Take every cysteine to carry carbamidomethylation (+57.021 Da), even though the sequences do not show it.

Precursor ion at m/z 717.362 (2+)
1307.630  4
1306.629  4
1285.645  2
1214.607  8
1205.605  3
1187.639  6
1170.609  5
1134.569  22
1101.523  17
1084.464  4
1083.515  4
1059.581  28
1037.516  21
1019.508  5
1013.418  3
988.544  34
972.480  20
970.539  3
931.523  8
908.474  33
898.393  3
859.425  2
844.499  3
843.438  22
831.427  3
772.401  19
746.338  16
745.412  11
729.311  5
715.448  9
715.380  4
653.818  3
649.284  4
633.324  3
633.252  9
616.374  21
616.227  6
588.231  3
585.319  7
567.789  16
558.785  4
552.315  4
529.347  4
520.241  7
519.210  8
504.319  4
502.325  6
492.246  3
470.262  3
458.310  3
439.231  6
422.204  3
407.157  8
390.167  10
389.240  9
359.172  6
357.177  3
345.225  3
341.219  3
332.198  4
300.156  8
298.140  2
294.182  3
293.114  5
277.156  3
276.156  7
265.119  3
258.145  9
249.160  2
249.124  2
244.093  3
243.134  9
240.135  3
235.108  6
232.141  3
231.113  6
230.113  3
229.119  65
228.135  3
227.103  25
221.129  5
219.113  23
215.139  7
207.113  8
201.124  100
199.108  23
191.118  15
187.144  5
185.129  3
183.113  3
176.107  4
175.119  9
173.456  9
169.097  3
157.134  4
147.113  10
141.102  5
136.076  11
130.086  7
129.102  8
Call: DLAPEYENLLEK
Estimated probability: 50%
Next best: DLAPEYENLIEK - 50%
The sequence fits with Ile and with Leu.
Precursor neutral mass: 1432.709 Da
Explained peaks (top candidate): [(129.102, "y1-H2O"), (130.086, "y1-NH3"), (136.076, "imm(Y)"), (147.113, "y1"), (201.124, "a2"), (229.119, "b2"), (258.145, "y2-H2O"), (276.156, "y2"), (298.140, "internal APE"), (300.156, "b3"), (341.219, "internal NLL"), (357.177, "internal ENL"), (389.240, "y3"), (390.167, "internal PEY"), (407.157, "internal YEN"), (470.262, "internal ENLL"), (502.325, "y4"), (519.210, "internal PEYE"), (520.241, "internal YENL"), (558.785, "y9-H2O^2"), (567.789, "y9^2"), (616.374, "y5"), (633.252, "internal PEYEN"), (745.412, "y6"), (746.338, "internal PEYENL"), (908.474, "y7"), (1019.508, "y8-H2O"), (1037.516, "y8"), (1134.569, "y9"), (1205.605, "y10")]

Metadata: The sample was taken from Fusobacterium nucleatum subsp. nucleatum ATCC 23726. Sample details: strain: ATCC 23726; material: cells; genome: NZ_CP028109.1. Peptides were produced with trypsin as the protease. Recorded with HCD fragmentation (instrument: Orbitrap Fusion).